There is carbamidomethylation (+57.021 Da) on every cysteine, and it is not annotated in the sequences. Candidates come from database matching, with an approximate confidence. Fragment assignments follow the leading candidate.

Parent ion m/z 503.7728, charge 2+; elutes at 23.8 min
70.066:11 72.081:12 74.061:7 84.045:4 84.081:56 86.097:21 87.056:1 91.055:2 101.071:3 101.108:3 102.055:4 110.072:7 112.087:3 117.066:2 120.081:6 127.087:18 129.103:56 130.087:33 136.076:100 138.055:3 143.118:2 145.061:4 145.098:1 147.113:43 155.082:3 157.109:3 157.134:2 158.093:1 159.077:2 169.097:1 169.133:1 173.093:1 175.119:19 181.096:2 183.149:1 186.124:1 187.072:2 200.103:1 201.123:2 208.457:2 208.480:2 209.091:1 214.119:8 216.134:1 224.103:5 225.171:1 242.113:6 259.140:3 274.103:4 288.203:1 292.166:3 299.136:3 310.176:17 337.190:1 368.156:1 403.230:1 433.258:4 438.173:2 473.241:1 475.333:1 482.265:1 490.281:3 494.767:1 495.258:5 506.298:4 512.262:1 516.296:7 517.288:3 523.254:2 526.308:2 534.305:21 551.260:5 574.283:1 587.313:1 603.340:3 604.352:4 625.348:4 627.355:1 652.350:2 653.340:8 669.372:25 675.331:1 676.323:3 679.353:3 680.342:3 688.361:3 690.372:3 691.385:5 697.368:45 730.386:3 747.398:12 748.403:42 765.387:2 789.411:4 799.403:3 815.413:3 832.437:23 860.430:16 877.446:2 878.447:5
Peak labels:
136.076  immonium Y
84.081  immonium K-17
129.103  y1-18
697.368  b5
147.113  y1
130.087  y1-17
669.372  a5
832.437  a6
86.097  immonium L/I
534.305  b4
310.176  y2
860.430  b6
516.296  b4-18
74.061  immonium T
495.258  p-17(2+)
433.258  b3
101.108  immonium K
259.140  b4-17(2+)
680.342  b5-17
292.166  y2-18
112.087  immonium R-17
679.353  b5-18
494.767  p-18(2+)
473.241  y3
574.283  y4
What it could be:
1) RIYTYYK: 98%
Modifications: none
Intensity explained: 62%
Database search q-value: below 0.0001
Residues the ladder does not order: R1-Y3

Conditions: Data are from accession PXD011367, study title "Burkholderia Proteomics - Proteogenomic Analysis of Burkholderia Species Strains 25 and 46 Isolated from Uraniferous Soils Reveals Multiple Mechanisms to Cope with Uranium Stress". The analysed material came from Burkholderia sp. H5.7(2011). Recorded for this sample: strain: SRS-46; genome: SAMN08567954; material: cells; treatment: untreated (no uranium); dose: 0 µM uranium; time: 1 day; medium: 4 M medium with 0.04% yeast extract. The enzyme used for digestion was trypsin. Acquired on Q Exactive.